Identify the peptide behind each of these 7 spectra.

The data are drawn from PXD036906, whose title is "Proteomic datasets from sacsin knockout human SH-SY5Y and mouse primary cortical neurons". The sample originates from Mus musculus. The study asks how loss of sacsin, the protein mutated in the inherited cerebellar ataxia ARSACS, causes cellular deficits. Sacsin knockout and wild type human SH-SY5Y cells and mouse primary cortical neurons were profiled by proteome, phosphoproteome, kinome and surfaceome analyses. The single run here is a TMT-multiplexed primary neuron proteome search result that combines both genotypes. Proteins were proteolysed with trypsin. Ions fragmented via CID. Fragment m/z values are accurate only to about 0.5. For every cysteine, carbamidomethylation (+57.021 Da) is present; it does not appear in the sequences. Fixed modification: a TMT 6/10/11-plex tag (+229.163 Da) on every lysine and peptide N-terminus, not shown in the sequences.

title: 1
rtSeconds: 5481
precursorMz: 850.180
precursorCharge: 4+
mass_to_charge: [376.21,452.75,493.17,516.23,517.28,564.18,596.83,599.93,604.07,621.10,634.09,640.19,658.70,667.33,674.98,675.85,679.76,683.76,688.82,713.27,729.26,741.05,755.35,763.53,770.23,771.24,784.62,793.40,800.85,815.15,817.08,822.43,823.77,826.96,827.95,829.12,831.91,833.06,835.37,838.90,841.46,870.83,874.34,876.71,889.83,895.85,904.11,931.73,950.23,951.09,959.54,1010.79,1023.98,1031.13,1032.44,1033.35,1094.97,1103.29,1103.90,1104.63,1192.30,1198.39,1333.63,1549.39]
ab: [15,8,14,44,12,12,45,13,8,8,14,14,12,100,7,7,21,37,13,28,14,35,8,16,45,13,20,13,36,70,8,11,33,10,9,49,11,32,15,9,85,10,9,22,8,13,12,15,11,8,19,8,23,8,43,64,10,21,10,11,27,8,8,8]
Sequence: NTAPAGYQCPSCNGPIFPPANLAGPVASALR
Match probability: 90%
Molecular formula: C146[13C]4H234N41[15N]O44S2
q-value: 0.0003
Order not fixed by the main ion series: N1-A3, P4-Q8, P10-C12, G14-I16, P18-L22, P25-R31
Annotation:
- b3, 516.23
- b9 2+, 596.83
- y14 2+ or b5-NH3, 667.33
- y7, 713.27
- y15 2+, 741.05
- y8, 770.23
- y8 M+1, 771.24
- y9, 841.46
- y18 2+, 874.34
- y19 2+, 931.73
- b16 2+, 959.54
- b17-H2O 2+, 1023.98
- b8, 1032.44
- b17 2+, 1033.35
- y22 2+, 1103.29
- b9, 1192.30
- y14, 1333.63

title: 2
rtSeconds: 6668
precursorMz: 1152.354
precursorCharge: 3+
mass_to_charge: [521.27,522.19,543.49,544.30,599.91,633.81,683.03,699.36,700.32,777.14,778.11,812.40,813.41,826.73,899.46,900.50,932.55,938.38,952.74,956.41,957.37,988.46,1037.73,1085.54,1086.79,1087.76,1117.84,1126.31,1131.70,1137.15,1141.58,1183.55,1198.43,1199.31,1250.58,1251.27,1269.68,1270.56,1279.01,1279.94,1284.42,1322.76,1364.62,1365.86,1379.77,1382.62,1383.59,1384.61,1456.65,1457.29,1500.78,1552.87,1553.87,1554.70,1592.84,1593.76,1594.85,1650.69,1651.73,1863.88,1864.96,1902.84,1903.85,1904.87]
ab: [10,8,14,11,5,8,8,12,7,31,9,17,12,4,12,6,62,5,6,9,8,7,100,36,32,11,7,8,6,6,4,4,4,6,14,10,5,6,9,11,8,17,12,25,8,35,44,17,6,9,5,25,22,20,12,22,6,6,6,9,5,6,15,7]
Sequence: NLLEISGPETVPLPNVPSVALPSKPAK
Match probability: 99%
Molecular formula: C150[13C]12H271N34[15N]3O44
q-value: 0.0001
Order not fixed by the main ion series: N1-E4, P8-E9, T10-V11, P12-L13, P14-V16, P17-A20, P22-K24, P25-K27
Annotation:
- y6 2+, 543.49
- y3, 544.30
- y7 2+, 599.91
- b4, 699.36
- b4 M+1, 700.32
- y11 2+, 777.14
- b5, 812.40
- b6, 899.46
- b6 M+1, 900.50
- y14 2+, 932.55
- b7-H2O, 938.38
- b7, 956.41
- y6, 1085.54
- y18 2+, 1137.15
- y20 2+, 1250.58
- y21 2+, 1279.01
- y22 2+, 1322.76
- b11-H2O, 1364.62
- b11, 1382.62
- y11, 1552.87
- y11 M+1, 1553.87
- b13, 1592.84
- b16, 1902.84

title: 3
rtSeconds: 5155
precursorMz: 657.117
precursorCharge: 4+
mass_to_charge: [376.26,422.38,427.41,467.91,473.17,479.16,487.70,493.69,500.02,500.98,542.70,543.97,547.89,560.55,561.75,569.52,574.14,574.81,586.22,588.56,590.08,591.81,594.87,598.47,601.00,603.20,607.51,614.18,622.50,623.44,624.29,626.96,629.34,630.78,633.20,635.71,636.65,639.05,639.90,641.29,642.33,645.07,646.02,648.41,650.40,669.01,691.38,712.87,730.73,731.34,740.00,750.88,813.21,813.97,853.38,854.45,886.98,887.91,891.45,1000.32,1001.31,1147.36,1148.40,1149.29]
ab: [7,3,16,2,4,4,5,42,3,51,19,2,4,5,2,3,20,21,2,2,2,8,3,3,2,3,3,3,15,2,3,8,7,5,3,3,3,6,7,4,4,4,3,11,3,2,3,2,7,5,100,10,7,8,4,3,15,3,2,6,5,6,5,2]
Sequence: WPQVLFFPEGTCSNKK
Match probability: 99%
Molecular formula: C114[13C]12H192N25[15N]3O30S
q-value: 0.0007
Order not fixed by the main ion series: W1-L5, G10-K16
Annotation:
- y9 3+, 493.69
- b6 2+, 500.98
- y10 3+, 542.70
- b7 2+, 574.14
- y11 3+, 591.81
- b8 2+, 622.50
- y7 2+, 626.96
- y8 2+, 691.38
- y9 2+, 740.00
- y10 2+, 813.21
- b5, 853.38
- y11 2+, 886.98
- b6, 1000.32
- b6 M+1, 1001.31
- b7, 1147.36
- b7 M+1, 1148.40

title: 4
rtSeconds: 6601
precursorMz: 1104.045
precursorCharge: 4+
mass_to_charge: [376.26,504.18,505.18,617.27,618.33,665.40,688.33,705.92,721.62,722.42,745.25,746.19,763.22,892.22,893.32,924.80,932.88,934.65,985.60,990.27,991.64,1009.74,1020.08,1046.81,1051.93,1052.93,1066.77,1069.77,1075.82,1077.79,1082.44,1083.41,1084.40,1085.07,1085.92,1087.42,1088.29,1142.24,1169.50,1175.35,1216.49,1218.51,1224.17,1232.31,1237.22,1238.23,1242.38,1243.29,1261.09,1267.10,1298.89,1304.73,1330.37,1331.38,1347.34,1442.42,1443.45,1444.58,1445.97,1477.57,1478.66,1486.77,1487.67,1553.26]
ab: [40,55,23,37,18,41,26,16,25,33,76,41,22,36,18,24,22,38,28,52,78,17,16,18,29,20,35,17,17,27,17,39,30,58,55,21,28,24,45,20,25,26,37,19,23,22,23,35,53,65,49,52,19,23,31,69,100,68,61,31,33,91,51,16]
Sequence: GELQM(+15.99)WPELLPQLCNLLNSEDYNTCEGAFGALQK
Match probability: 90%
Molecular formula: C188[13C]8H304N46[15N]2O61S3
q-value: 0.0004
Order not fixed by the main ion series: G1-W6, P11-C14, N15-L17, S19-Y22, T24-A28
Annotation:
- y1, 376.26
- y2, 504.18
- y2 M+1, 505.18
- y3, 617.27
- y3 M+1, 618.33
- y4, 688.33
- y11 2+, 705.92
- y5, 745.25
- y5 M+1, 746.19
- y12 2+, 763.22
- y6, 892.22
- y6 M+1, 893.32
- b6, 990.27
- y16 2+, 1009.74
- y17 2+, 1066.77
- b7, 1087.42
- b8, 1216.49
- y20 2+, 1237.22
- b10, 1442.42

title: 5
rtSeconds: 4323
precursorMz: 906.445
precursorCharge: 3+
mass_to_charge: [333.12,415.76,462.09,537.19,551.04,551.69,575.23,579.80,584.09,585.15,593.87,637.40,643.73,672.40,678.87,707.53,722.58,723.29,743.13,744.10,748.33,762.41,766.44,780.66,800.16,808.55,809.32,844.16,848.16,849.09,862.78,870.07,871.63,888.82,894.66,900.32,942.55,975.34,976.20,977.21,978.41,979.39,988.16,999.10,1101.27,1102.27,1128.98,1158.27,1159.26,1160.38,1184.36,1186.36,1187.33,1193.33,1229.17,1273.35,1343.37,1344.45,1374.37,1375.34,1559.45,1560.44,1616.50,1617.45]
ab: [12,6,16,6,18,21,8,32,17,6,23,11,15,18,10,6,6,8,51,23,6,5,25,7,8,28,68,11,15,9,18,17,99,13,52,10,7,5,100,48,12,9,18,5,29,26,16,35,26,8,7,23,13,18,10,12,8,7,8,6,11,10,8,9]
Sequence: SAQCTAQPLSTGQGPCTPALEASR
Match probability: 99%
Molecular formula: C108[13C]4H186N33[15N]O40S2
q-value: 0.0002
Order not fixed by the main ion series: S1-A6, P15-C16, P18-A19, A22-R24
Annotation:
- y4, 462.09
- b8 2+, 537.19
- y10 2+, 551.04
- y5, 575.23
- y11 2+, 579.80
- y12 2+, 643.73
- y13 2+, 672.40
- y14 2+, 722.58
- y7, 743.13
- y7 M+1, 744.10
- y15 2+, 766.44
- b13 2+, 780.66
- b14 2+, 809.32
- y8, 844.16
- b6, 848.16
- b6 M+1, 849.09
- y17 2+, 871.63
- prec-H2O 3+, 900.32
- b7, 976.20
- b7 M+1, 977.21
- b17 2+, 988.16
- y10, 1101.27
- y10 M+1, 1102.27
- y11, 1158.27
- y11 M+1, 1159.26
- b9, 1186.36
- b9 M+1, 1187.33
- b21 2+, 1193.33
- b10, 1273.35
- y13, 1343.37
- y13 M+1, 1344.45
- b11, 1374.37
- b11 M+1, 1375.34
- b13, 1559.45
- b13 M+1, 1560.44
- b14, 1616.50
- b14 M+1, 1617.45

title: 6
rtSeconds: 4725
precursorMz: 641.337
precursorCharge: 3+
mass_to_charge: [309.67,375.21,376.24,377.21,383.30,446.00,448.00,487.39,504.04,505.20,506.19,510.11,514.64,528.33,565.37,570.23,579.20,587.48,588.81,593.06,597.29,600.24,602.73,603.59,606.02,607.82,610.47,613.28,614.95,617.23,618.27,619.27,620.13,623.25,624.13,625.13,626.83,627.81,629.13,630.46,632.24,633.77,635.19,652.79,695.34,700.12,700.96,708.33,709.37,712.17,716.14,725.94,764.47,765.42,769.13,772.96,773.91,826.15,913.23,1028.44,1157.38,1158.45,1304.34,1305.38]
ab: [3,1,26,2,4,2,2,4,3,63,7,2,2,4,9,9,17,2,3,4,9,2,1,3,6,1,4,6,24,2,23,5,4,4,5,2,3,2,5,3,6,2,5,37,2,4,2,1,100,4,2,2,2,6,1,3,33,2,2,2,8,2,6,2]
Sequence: STFFGGSDEFIEK
Match probability: 99%
Molecular formula: C83[13C]8H134N16[15N]2O27
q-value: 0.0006
Order not fixed by the main ion series: S1-F3, G5-S7
Annotation:
- y3 2+, 309.67
- y1, 376.24
- y1 M+1, 377.21
- y4 2+, 383.30
- y2, 505.20
- y2 M+1, 506.19
- b3, 565.37
- b9-H2O 2+, 570.23
- b9 2+, 579.20
- y9-NH3 2+ or y9-H2O 2+, 597.29
- y9 2+, 606.02
- y3, 618.27
- y3 M+1, 619.27
- b10 2+, 652.79
- b11 2+, 709.37
- b4, 712.17
- y4, 765.42
- b12 2+, 773.91
- b7, 913.23
- b8, 1028.44
- b9, 1157.38
- b9 M+1, 1158.45
- b10, 1304.34
- b10 M+1, 1305.38

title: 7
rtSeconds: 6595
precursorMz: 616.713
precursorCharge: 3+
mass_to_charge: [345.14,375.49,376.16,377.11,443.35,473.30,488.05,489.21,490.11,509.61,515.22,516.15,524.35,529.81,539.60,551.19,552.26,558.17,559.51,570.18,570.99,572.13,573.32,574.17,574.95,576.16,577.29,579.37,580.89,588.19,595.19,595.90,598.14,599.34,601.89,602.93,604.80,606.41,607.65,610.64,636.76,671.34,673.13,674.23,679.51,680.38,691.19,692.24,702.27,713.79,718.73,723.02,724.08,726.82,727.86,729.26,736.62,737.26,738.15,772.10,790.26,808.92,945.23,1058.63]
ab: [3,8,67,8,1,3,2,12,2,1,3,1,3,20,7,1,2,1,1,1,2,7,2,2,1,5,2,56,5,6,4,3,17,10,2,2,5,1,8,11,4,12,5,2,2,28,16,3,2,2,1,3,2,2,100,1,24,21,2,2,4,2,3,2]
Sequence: LFLVQDLVDSLK
Match probability: 99%
Molecular formula: C81[13C]8H148N16[15N]2O23
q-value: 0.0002
Order not fixed by the main ion series: L1-D6
Annotation:
- y1, 376.16
- y1 M+1, 377.11
- b6 2+, 473.30
- y2, 489.21
- b7 2+, 529.81
- y3, 576.16
- y3 M+1, 577.29
- b8 2+, 579.37
- prec-H2O 3+, 610.64
- b9 2+, 636.76
- b10 2+ or y10 2+, 680.38
- y4, 691.19
- y4 M+1, 692.24
- b11-H2O 2+, 727.86
- b11 2+, 736.62
- y5, 790.26
- b6, 945.23